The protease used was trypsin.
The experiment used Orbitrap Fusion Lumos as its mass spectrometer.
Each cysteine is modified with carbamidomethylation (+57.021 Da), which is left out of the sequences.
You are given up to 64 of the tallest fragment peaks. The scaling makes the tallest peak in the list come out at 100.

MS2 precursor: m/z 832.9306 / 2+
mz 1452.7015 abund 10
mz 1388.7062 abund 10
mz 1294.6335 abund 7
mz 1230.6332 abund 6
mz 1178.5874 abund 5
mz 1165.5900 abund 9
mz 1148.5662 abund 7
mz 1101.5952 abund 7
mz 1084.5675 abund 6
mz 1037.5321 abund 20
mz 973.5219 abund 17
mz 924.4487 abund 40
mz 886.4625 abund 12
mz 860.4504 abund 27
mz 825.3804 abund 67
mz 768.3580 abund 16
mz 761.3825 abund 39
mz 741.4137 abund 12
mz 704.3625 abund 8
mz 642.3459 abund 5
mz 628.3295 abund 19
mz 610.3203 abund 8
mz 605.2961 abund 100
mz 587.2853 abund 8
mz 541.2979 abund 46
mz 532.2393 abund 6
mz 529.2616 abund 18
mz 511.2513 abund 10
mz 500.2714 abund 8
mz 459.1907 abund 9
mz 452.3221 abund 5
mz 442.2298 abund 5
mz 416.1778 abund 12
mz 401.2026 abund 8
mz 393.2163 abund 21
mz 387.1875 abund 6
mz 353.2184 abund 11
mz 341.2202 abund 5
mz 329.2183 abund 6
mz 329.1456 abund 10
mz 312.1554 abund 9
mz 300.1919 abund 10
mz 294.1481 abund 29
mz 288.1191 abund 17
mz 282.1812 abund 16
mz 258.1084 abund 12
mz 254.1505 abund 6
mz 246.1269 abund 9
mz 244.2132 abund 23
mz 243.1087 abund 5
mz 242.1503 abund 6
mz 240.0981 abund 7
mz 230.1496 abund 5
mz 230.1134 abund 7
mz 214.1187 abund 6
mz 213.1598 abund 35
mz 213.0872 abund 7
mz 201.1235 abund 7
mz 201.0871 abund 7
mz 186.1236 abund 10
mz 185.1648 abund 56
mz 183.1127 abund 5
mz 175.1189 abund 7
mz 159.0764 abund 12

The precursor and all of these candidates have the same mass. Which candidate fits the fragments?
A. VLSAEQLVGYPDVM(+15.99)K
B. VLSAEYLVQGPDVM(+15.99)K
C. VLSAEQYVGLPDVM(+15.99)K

Selected: A, VLSAEQLVGYPDVM(+15.99)K.

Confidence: 0.99
Identified fragments:
159.08,SA internal
183.11,LS-18 internal
185.16,a2
201.09,AE internal
201.12,LS internal
213.09,PD internal
213.16,b2
230.11,EQ-28 internal
230.15,y2-64
240.10,EQ-18 internal
242.15,QL internal
258.11,EQ internal
282.18,b3-18
288.12,SAE internal
294.15,y2
300.19,b3
312.16,PDV internal
329.15,AEQ internal
329.22,y3-64
341.22,QLV internal
353.22,b4-18
393.22,y3
401.20,LSAE internal
416.18,SAEQ internal
442.23,AEQL internal
459.19,PDVM(+15.99) internal
500.27,b5
541.30,y5-64
587.29,y5-18
605.30,y5
610.32,b6-18
628.33,b6
704.36,y6-64
741.41,b7
761.38,y7-64
768.36,y6
825.38,y7
860.45,y8-64
924.45,y8
1037.53,y9
1101.60,y10-64
1148.57,y10-17
1165.59,y10
1230.63,y11-64
1294.63,y11
1388.71,y13-64
1452.70,y13